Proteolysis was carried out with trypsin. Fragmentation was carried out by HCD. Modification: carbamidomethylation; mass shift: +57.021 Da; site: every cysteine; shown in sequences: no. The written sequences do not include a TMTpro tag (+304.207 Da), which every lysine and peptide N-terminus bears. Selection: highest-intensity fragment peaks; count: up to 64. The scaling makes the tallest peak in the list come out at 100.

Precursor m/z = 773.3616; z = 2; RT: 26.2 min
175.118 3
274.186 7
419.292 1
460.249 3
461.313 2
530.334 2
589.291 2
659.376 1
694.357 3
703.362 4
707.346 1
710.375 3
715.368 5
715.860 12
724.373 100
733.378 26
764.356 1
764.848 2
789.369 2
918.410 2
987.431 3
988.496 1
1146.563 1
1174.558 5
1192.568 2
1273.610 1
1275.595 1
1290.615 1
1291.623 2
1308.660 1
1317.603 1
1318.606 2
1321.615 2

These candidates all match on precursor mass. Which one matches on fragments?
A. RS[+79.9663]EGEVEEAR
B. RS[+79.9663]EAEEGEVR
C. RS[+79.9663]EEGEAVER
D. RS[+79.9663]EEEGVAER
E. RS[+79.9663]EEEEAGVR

Answer: B
b and y ions that find a matching peak: 4 for A, 7 for B, 4 for C, 4 for D and 5 for E.

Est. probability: 99%
Peak labels: y1+ (175.118), y2+ (274.186), y4+ (460.249), y5+ (589.291), y7+ (789.369), y8+ (918.410), b1+ (461.313), y9-H3PO4+ (987.431), b2-H3PO4+ (530.334), b3-H3PO4+ (659.376), b6-H3PO4+ (988.496), b8-H3PO4+ (1174.558), precursor-H3PO4++ (724.373), precursor-H2O++ (764.356), precursor-NH3++ (764.848)